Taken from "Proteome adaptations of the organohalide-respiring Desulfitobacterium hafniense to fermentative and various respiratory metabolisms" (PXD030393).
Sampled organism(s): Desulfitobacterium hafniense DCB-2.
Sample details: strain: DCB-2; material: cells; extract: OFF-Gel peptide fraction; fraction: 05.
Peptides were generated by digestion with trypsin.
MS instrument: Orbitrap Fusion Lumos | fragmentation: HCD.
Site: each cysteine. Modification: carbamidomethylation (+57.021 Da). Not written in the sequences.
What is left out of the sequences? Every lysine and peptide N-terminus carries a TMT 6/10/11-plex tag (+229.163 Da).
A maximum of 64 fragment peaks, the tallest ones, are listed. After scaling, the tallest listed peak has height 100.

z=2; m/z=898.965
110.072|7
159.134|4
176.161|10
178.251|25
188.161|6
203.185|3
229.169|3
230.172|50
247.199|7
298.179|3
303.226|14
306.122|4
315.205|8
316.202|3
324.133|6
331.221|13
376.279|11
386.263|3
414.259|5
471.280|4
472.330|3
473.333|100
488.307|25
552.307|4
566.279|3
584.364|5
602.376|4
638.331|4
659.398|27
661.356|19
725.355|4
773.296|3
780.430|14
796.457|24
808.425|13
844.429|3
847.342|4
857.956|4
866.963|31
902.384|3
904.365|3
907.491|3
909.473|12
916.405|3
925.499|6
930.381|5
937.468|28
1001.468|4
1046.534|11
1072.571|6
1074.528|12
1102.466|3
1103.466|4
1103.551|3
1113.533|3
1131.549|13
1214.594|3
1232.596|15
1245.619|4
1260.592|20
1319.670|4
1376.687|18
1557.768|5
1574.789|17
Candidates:
* TM[+15.9949]GW[+3.9949]FEHGEPK (0.90)
Mods: oxidation on M2 and oxidation to kynurenine on W4
Elemental formula: C75[13C]8H123N17[15N]2O23S
Calculated monoisotopic mass: 1795.8969 Da
Cleavages seen: 9 of 10
Organism: Desulfitobacterium hafniense
Precursor neutral mass: 1795.915 Da
Order taken from the database: G3-W4
Fragment matches:
110.072|7 H immonium
159.134|4 unknown
176.161|10 unknown
178.251|25 unknown
188.161|6 unknown
203.185|3 unknown
229.169|3 unknown
230.172|50 tag ion
247.199|7 unknown
298.179|3 unknown
303.226|14 a1
306.122|4 int(EHG-H2O)
315.205|8 unknown
316.202|3 unknown
324.133|6 int(EHG)
331.221|13 b1
376.279|11 y1
386.263|3 unknown
414.259|5 b2-CH4SO
471.280|4 b3-CH4SO
472.330|3 unknown
473.333|100 y2
488.307|25 unknown
552.307|4 unknown
566.279|3 unknown
584.364|5 y3-H2O
602.376|4 y3
638.331|4 unknown
659.398|27 y4
661.356|19 b4-CH4SO
725.355|4 b4
773.296|3 unknown
780.430|14 unknown
796.457|24 y5
808.425|13 b5-CH4SO
844.429|3 unknown
847.342|4 unknown
857.956|4 unknown
866.963|31 prec-CH4SO^2
902.384|3 unknown
904.365|3 unknown
907.491|3 y6-H2O
909.473|12 unknown
916.405|3 unknown
925.499|6 y6
930.381|5 unknown
937.468|28 b6-CH4SO
1001.468|4 b6
1046.534|11 unknown
1072.571|6 y7
1074.528|12 b7-CH4SO
1102.466|3 unknown
1103.466|4 unknown
1103.551|3 unknown
1113.533|3 unknown
1131.549|13 b8-CH4SO
1214.594|3 unknown
1232.596|15 unknown
1245.619|4 y8-NH3
1260.592|20 b9-CH4SO
1319.670|4 y9
1376.687|18 unknown
1557.768|5 unknown
1574.789|17 unknown